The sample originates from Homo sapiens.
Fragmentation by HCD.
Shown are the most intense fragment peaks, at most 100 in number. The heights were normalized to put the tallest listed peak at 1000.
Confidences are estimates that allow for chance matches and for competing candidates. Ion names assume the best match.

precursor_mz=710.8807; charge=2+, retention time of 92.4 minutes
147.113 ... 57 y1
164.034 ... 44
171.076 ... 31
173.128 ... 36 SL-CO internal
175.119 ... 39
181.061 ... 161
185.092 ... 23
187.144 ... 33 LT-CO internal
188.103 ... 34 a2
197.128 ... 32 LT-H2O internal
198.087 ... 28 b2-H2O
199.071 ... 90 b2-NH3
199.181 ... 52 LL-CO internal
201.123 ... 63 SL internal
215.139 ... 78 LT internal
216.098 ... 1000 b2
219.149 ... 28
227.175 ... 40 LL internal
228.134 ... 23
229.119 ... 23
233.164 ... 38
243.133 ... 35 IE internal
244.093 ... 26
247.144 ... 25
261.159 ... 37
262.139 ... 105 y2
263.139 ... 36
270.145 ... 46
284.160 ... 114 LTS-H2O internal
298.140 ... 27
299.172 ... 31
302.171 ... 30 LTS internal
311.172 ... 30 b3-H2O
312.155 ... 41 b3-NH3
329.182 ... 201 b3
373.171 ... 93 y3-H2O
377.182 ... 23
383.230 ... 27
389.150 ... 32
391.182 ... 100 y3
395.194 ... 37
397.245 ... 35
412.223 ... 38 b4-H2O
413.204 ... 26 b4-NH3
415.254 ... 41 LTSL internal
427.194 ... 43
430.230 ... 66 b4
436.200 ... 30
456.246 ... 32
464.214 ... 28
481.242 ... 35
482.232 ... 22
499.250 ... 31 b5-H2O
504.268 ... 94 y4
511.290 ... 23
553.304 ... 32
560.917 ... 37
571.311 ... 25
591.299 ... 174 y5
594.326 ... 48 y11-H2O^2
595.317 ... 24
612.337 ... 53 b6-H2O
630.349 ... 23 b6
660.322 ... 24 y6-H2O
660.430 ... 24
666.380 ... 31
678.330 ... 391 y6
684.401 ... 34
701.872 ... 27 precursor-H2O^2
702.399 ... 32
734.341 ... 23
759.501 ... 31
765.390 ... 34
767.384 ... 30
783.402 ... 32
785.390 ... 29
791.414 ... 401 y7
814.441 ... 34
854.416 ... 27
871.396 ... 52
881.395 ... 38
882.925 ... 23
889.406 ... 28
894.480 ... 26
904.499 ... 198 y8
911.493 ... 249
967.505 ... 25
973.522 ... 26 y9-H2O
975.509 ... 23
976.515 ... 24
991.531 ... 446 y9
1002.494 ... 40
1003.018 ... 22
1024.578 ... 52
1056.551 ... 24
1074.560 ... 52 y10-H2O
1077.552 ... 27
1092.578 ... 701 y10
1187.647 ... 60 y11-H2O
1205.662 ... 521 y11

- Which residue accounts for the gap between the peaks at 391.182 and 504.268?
  For a gap of 113.086, the match is leucine or isoleucine (L/I), with residue mass 113.084.

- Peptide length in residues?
  Its length is 13 residues.

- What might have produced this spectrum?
  1. SQLTSLLSSIEDK | high

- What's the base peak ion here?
  Peak at m/z 216.098, assigned b2: the first 2 residues (SQ), charge 1+.

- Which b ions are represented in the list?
  b2, b3, b4 and b6.

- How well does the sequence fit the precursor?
  Error +0.8 ppm vs. calculated m/z 710.8801.

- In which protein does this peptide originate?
  Phosphatidylinositol 3,4,5-trisphosphate 5-phosphatase 1 (INPP5D, Q92835), residues 266 to 278.